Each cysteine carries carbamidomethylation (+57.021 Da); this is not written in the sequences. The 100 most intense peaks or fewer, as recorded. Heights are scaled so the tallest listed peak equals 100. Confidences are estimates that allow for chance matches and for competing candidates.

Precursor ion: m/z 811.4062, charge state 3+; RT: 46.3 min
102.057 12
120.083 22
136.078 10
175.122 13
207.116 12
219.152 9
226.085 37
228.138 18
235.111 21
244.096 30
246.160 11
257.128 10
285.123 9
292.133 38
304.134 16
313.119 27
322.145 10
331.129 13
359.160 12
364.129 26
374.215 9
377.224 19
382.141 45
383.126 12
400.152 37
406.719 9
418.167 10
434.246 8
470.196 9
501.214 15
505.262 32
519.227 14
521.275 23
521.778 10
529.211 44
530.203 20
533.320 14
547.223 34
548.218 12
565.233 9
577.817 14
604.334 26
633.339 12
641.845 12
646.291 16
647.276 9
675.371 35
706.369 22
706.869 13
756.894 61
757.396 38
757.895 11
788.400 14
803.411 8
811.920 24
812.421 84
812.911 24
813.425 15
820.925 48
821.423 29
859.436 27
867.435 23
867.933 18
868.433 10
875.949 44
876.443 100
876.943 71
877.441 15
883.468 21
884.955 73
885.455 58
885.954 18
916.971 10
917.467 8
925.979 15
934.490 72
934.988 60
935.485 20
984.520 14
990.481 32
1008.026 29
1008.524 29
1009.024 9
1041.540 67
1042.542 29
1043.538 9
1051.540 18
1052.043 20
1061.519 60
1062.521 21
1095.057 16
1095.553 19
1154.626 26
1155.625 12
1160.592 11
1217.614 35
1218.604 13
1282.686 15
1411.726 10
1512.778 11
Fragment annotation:
y1 175.12
y2 246.16
y4 505.26
y5 604.33
y6 675.37
y7^2+ 406.72
y8 883.47
y9 984.52
y10 1041.54
y10^2+ 521.28
y11 1154.63
y11^2+ 577.82
y12 1282.69
y12^2+ 641.85
y13 1411.73
y13^2+ 706.37
y14 1512.78
y14^2+ 756.89
y15^2+ 820.93
y16^2+ 884.96
y17^2+ 934.49
y18^2+ 1008.03
y19^2+ 1051.54
y20^2+ 1095.06
b2 244.10
b3 331.13
b4 418.17
b5 565.23
y12-17^2+ 633.34
y16-18^2+ 875.95
y16-17^2+ 876.44
y17-17^2+ 925.98
b2-18 226.09
b3-18 313.12
b4-18 400.15
b5-18 547.22
b6-18 646.29
b6-17 647.28
a1 102.06
internal-SF-28 207.12
internal-VQ 228.14
internal-SF 235.11
internal-QQ 257.13
internal-SSF-18 304.13
internal-SSF 322.15
internal-QTE 359.16
imm(F) 120.08
y10^2+ M+1 521.78
y13^2+ M+1 706.87
y14^2+ M+1 757.40
y14^2+ M+2 757.90
y15^2+ M+1 821.42
y16-17^2+ M+1 876.94
y16-17^2+ M+2 877.44
y16^2+ M+1 885.46
y16^2+ M+2 885.95
y17^2+ M+1 934.99
y17^2+ M+2 935.49
y18^2+ M+1 1008.52
y18^2+ M+2 1009.02
y10 M+1 1042.54
y10 M+2 1043.54
y19^2+ M+1 1052.04
y20^2+ M+1 1095.55
y11 M+1 1155.63
Match: ENSSFVQQTEQLGTAHAVMQAR, confident
Calculated monoisotopic mass: 2431.1550 Da | Share of listed intensity explained: 69% | Source protein: Bifunctional protein GlmU (glmU, A0A1D2LGS4) | Location: 66-87 | Protein's organism: Brochothrix thermosphacta | Observed mass: 2431.197 Da | Stretches of unproven order: E1-N2, M19-Q20

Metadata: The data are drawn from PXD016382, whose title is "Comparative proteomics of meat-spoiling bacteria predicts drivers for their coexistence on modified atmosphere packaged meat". Experimental condition: material: bacterial cells; medium: meat simulation medium; time: exponential growth phase. The protease used was trypsin. MS/MS on Q Exactive HF-X, fragmentation by HCD.